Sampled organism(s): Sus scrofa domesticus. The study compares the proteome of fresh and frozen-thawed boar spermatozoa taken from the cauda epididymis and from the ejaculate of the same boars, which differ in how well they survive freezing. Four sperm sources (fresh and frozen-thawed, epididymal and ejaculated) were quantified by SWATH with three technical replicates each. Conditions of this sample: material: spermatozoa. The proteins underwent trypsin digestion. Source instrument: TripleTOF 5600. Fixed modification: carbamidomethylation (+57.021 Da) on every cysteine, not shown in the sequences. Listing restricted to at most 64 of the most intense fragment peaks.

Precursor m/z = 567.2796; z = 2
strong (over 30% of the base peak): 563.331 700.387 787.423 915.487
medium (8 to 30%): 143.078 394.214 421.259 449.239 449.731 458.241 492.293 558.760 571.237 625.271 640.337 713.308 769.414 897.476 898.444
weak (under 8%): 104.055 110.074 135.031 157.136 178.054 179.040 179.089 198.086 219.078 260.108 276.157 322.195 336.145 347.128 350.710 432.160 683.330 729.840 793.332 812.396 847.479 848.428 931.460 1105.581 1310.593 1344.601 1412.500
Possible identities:
1. SMQSHAAVFR | secure, 99%
Chemical formula: C48H76N16O14S | Calculated mass: 1132.5448 Da | Matched intensity: 73% | Cleavages seen: 6 of 9 | Measured neutral mass: 1132.545 Da | Residues whose order the peaks leave open: S1-M2, V8-R10
Peak labels: 104.055 imm M; 219.078 b2; 260.108 int MQ; 394.214 y7 2+; 421.259 y3; 449.239 y8-H2O 2+; 449.731 y8-NH3 2+; 458.241 y8 2+; 492.293 y4; 558.760 precursor-NH3 2+; 563.331 y5; 571.237 b5; 700.387 y6; 713.308 b7; 769.414 y7-H2O; 787.423 y7; 897.476 y8-H2O; 898.444 y8-NH3; 915.487 y8